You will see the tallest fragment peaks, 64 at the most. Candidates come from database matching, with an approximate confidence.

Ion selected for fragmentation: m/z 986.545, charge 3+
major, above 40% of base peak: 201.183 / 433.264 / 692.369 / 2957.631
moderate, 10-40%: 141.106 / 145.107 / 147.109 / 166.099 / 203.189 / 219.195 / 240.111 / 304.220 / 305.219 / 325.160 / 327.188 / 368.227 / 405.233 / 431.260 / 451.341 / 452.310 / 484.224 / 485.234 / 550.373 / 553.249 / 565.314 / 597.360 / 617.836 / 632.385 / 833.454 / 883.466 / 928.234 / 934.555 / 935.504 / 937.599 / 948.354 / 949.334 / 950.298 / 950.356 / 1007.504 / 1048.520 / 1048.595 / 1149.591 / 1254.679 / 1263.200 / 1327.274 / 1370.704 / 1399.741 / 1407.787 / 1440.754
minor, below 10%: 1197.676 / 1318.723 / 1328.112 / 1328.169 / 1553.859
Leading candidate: [iTRAQ8plex]-QMQLENVSVALEFLDRESIK[iTRAQ8plex] - highly likely, 90%
Calculated mass: 2956.6153 Da
Share of listed intensity explained: 18%
Neutral mass: 2956.613 Da
Matched peaks: 1553.86 (y10+), 1197.68 (y18++), 1263.20 (y19++), 433.26 (b1+), 692.37 (b3+), 1048.52 (b6+), 1254.68 (y19-NH3++)

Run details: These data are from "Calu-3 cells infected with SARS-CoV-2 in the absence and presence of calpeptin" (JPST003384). The biological source of the sample is Homo sapiens. Recorded for this sample: strain: Calu-3; material: cells. Enzyme: trypsin. Instrument used: TripleTOF 5600.